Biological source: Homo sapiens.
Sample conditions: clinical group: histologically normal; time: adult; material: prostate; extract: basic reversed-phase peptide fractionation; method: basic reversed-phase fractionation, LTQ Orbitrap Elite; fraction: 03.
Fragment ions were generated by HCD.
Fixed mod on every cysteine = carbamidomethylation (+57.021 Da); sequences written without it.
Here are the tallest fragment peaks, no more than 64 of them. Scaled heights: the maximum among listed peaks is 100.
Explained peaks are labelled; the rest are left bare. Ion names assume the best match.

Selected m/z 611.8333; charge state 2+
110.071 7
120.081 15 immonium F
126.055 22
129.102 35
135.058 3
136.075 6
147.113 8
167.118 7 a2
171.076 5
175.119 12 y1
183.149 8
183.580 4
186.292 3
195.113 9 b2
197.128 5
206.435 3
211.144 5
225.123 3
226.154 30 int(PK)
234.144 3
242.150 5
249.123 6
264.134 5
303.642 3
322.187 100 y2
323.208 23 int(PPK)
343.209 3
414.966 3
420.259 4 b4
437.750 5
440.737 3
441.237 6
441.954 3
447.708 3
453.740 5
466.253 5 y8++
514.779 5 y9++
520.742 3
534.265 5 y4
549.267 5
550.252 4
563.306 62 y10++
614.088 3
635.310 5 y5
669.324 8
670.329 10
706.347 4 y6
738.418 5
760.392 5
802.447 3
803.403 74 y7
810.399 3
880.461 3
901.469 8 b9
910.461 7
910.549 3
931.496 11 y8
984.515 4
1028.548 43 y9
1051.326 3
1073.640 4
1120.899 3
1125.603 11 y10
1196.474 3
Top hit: PPPKPATPDFR
Match confidence: 99%
Modifications: none | Monoisotopic mass: 1221.6506 Da | Precursor mass error: +1.2 ppm | Intensity explained: 63% | Cleavages seen: 9 of 10 | Organism: Homo sapiens | Precursor neutral mass: 1221.652 Da